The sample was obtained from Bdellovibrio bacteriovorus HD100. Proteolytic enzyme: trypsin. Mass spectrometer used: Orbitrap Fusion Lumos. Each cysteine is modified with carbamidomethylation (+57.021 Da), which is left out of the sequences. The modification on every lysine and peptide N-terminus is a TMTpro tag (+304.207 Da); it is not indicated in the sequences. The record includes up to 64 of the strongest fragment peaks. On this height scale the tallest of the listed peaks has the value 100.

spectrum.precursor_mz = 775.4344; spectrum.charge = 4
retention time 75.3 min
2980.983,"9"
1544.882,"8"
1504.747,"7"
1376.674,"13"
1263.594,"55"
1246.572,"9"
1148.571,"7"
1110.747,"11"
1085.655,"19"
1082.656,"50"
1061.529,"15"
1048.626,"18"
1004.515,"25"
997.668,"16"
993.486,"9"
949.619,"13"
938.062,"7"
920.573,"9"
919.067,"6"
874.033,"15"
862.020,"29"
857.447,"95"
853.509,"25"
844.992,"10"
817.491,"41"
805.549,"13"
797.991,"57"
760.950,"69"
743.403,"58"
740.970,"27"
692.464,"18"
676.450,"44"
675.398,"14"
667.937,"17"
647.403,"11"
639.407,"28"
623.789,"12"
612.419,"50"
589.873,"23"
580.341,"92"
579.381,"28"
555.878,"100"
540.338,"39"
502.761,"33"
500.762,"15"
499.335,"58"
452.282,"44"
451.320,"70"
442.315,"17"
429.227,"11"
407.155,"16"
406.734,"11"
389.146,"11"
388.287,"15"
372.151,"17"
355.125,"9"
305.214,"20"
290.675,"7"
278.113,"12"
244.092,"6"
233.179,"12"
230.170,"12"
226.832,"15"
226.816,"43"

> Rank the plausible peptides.
#1 FQYNFGSDIQNEQIINKK | 0.99

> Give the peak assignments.
mz,ion
244.09,int NE
278.11,int YN
305.21,whole tag
372.15,int QNE
407.16,int FGSD
442.32,y2^2
451.32,y1
452.28,b1
499.34,y3^2
555.88,y4^2
580.34,b2
612.42,y5^2
667.94,y6-NH3^2
676.45,y6^2
740.97,y7^2
743.40,b3
797.99,y8^2
853.51,y9-NH3^2
857.45,b4
862.02,y9^2
997.67,y3
1004.52,b5
1061.53,b6
1110.75,y4
1148.57,b7
1246.57,b8-NH3
1263.59,b8
1376.67,b9
1504.75,b10

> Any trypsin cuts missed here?
Missed after K17; count 1.

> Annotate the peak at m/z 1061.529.
mz=1061.529; ion=b6; description=the first 6 residues (FQYNFG), charge 1+